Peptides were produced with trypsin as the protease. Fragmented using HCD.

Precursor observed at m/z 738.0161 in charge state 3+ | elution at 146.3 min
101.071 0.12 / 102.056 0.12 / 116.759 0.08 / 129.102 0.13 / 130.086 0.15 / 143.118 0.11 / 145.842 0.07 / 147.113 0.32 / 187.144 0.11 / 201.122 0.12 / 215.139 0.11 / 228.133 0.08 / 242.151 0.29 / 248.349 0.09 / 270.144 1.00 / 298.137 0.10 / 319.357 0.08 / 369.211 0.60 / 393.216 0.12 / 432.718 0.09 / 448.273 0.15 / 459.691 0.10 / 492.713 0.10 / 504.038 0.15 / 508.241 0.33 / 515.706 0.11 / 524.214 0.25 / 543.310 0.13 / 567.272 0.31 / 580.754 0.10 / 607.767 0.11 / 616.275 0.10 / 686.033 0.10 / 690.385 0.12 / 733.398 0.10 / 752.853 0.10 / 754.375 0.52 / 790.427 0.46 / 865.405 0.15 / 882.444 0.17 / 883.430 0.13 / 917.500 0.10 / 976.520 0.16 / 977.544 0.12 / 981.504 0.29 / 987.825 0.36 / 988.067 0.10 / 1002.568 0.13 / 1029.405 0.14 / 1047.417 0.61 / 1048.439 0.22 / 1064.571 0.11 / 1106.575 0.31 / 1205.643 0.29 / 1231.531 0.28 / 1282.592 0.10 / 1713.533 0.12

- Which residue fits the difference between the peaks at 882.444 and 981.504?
  The separation is 99.060, consistent with valine (V) at residue mass 99.068.

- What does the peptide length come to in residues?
  19 residues in total.

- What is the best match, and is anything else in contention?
  #1 EAQSRC[+57.0215]GEEIAVQFVDM[+15.9949]VK (99%)

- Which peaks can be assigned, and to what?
  Imm-Q (101.071), a1 (102.056), y1-H2O (129.102), y1-NH3 (130.086), y1 (147.113), y3 (393.216), y7-H2O²⁺ (432.718), b8²⁺ (459.691), y4 (508.241), b9-NH3²⁺ (515.706), b9²⁺ (524.214), y5-CH4SO (543.310), b10²⁺ (580.754), b11-NH3²⁺ (607.767), b11²⁺ (616.275), y6-CH4SO (690.385), y6 (754.375), y7-NH3 (865.405), y7 (882.444), y8 (981.504), b9-H2O (1029.405), b9 (1047.417), b11 (1231.531)